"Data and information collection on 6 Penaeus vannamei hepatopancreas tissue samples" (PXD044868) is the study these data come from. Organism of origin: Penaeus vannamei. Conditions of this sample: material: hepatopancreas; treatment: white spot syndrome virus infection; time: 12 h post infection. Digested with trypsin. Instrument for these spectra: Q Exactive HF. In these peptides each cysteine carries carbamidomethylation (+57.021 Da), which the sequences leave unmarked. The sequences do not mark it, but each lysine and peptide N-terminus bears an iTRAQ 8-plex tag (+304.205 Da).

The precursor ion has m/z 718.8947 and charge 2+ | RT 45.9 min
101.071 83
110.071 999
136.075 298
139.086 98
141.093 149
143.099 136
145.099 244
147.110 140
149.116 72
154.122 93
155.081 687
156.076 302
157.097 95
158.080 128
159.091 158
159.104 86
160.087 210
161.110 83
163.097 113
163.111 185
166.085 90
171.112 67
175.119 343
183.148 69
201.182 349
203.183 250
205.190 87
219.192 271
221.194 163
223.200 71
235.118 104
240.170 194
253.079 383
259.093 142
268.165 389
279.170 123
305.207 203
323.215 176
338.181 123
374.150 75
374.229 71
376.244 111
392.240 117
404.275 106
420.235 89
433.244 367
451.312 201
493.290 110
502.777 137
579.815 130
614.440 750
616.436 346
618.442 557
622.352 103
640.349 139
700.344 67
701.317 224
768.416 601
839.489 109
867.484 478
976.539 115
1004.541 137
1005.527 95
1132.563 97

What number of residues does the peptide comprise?
10 amino acid residues.

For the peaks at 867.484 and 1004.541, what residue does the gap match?
That is a gap of 137.057, so it matches histidine (H) (residue mass 137.059).

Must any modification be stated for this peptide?
No, nothing to report.

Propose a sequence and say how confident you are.
STFQVHPGIF, high, 99%

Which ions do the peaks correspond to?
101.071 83 imm. Q
110.071 999 imm. H
136.075 298 ?
139.086 98 ?
141.093 149 ?
143.099 136 ?
145.099 244 ?
147.110 140 ?
149.116 72 ?
154.122 93 ?
155.081 687 ?
156.076 302 ?
157.097 95 ?
158.080 128 ?
159.091 158 ?
159.104 86 ?
160.087 210 ?
161.110 83 ?
163.097 113 ?
163.111 185 ?
166.085 90 y1
171.112 67 ?
175.119 343 ?
183.148 69 ?
201.182 349 ?
203.183 250 ?
205.190 87 ?
219.192 271 ?
221.194 163 ?
223.200 71 ?
235.118 104 ?
240.170 194 ?
253.079 383 ?
259.093 142 ?
268.165 389 PGI internal
279.170 123 y2
305.207 203 ?
323.215 176 ?
338.181 123 ?
374.150 75 ?
374.229 71 ?
376.244 111 ?
392.240 117 b1
404.275 106 ?
420.235 89 ?
433.244 367 y4
451.312 201 ?
493.290 110 b2
502.777 137 b6 2+
579.815 130 b8 2+
614.440 750 ?
616.436 346 ?
618.442 557 ?
622.352 103 b3-H2O
640.349 139 ?
700.344 67 ?
701.317 224 ?
768.416 601 b4
839.489 109 a5
867.484 478 b5
976.539 115 ?
1004.541 137 b6
1005.527 95 ?
1132.563 97 ?

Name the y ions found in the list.
y1, y2 and y4.

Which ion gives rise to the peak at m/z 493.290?
It is b2 at m/z 493.290: the first 2 residues (ST), charge 1+.